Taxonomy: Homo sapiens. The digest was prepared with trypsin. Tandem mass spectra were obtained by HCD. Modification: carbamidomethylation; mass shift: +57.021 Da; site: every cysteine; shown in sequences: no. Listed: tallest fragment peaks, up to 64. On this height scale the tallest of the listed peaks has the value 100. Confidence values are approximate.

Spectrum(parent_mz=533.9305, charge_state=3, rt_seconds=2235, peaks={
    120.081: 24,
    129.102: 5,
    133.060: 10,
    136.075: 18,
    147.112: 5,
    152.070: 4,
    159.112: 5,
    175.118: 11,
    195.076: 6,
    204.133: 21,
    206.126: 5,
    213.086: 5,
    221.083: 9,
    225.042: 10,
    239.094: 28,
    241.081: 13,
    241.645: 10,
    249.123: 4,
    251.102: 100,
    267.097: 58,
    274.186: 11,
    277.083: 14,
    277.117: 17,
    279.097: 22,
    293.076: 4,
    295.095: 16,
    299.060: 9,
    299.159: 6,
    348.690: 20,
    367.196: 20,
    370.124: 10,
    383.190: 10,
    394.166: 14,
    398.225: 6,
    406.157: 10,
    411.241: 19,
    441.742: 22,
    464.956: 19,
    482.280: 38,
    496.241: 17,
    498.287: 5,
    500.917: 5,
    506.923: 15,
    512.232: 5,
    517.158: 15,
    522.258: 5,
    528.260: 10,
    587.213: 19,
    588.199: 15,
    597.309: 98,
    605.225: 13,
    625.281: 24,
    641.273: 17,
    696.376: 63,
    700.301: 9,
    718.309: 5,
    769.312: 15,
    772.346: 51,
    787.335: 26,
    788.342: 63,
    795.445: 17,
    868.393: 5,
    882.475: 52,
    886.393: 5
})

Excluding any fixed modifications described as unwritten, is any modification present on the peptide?
Yes, the following: oxidation on M4.

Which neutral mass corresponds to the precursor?
Evaluating 3 × (m/z − 1.00728) gives 1598.770 Da.

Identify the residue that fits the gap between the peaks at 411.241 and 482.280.
The two peaks differ by 71.039; this matches alanine (A), residue mass 71.037.

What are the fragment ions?
mz,ion
175.118,y1 +R
274.186,y2 +V
411.241,y3 +H
206.126,y3(2+)
482.280,y4 +A
241.645,y4(2+)
597.309,y5 +D
299.159,y5(2+)
696.376,y6 +V
348.690,y6(2+)
795.445,y7 +V
398.225,y7(2+)
882.475,y8 +S
441.742,y8(2+)
498.287,y9(2+) +L
605.225,b5
718.309,b6 +L
241.081,b2-NH3
370.124,b3-NH3
517.158,b4-NH3
587.213,b5-H2O
588.199,b5-NH3
700.301,b6-H2O
787.335,b7-H2O
886.393,b8-H2O
528.260,prec-NH3(3+)
277.083,internal EM[Oxidation]

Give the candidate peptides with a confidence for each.
QEEM[Oxidation]ALSVVDAHVR (99%)